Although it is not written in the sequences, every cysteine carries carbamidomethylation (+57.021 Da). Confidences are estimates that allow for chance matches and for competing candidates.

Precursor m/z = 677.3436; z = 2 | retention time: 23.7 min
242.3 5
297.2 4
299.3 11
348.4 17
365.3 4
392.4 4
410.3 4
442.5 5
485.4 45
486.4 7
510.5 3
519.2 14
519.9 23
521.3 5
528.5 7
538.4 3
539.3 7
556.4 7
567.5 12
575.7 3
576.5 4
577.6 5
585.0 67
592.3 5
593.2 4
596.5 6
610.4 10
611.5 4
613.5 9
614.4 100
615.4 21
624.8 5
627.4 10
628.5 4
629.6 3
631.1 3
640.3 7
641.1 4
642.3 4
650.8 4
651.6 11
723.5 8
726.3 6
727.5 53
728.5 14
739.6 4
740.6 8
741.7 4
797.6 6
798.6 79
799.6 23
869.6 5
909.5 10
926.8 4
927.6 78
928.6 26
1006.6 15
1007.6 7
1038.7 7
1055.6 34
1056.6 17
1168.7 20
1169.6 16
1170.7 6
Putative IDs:
1. GQLQEAIEHYR(+10.01) - 0.99
Molecular formula: C52[13C]6H90N14[15N]4O19
Monoisotopic mass: 1352.6712 Da
Error: +1.0 ppm
Bond coverage: 8 of 10
Protein: UDP-N-acetylglucosamine--peptide N-acetylglucosaminyltransferase 110 kDa subunit (Ogt, Q8CGY8)
Observed mass: 1352.673 Da
Order not shown by the fragments: G1-Q2, Y10-R11
Fragment assignments:
614.4,y4
798.6,y6
927.6,y7
585.0,y9++
727.5,y5
485.4,y3
1055.6,y8
928.6,y7 iso1
799.6,y6 iso1
615.4,y4 iso1
1168.7,y9
348.4,y2
1056.6,y8 iso1
1006.6,b9
728.5,y5 iso1
299.3,b3
627.4,b6
909.5,y7-H2O
610.4,b6-NH3
740.6,b7
723.5,b7-NH3
1038.7,y8-NH3
486.4,y3 iso1
539.3,b5-NH3
1007.6,b9 iso1
556.4,b5
869.6,b8
410.3,b4-NH3
611.5,b6-NH3 iso1
741.7,b7 iso1
628.5,b6 iso1
538.4,b5-H2O

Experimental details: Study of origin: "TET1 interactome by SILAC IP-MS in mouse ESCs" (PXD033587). Derived from Mus musculus. Sample conditions: material: embryonic stem cells; silac mix: empty vector IP (light) vs Tet1 FLAG IP (heavy). The protein sample was treated with trypsin for digestion. MS/MS on LTQ Orbitrap Velos, fragmentation by CID. Expect fragment mass errors of up to 0.5 m/z.